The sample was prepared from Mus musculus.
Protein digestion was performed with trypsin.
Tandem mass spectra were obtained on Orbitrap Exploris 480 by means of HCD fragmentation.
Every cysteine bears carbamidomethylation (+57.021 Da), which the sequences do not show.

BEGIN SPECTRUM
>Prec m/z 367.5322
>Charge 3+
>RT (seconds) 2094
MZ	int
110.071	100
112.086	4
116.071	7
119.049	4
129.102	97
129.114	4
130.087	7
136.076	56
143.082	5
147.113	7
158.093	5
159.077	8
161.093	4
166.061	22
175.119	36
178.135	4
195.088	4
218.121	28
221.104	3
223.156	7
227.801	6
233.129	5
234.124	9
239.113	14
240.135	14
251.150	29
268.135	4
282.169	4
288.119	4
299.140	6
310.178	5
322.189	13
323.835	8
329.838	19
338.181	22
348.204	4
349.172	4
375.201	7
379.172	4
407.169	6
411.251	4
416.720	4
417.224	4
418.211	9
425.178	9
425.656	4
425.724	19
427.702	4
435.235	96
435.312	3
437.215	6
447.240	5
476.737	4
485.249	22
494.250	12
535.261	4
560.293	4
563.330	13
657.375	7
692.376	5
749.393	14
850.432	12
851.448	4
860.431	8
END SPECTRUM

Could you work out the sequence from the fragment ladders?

Precursor m/z = 367.5322, charge = 3+, neutral mass = 1099.575 Da.

The y series is read from the C-terminus and starts from water plus a proton (19.018):
y1 175.119: +156.101 = R
y2 338.181: +163.062 = Y
y3 435.235: +97.054 = P
y4 563.330: +128.095 = K
y5 692.376: +129.046 = E
y6 749.393: +57.017 = G
Last y ion to MH+: 351.19 = a gap (residues unknown)

So far the sequence reads {351.19}GEKPYR, with masses in place of the unread parts.

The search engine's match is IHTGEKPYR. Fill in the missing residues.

351.19 = IHT (calculated 351.191)
Total: 1099.577 Da calculated, 1099.575 Da from the precursor.

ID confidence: high
Fragment annotation:
mz,ion
110.071,immonium H
112.086,immonium R-NH3
129.114,immonium R
136.076,immonium Y
158.093,y1-NH3
159.077,internal TG
175.119,y1
218.121,y3++
221.104,internal HT-H2O
223.156,a2
239.113,internal HT
251.150,b2
282.169,y4++
288.119,internal TGE
329.838,y8+++
338.181,y2
375.201,y6++
416.720,y7-H2O++
417.224,y3-H2O
418.211,y3-NH3
425.178,internal HTGE
425.724,y7++
435.235,y3
485.249,y8-H2O++
494.250,y8++
563.330,y4
692.376,y5
749.393,y6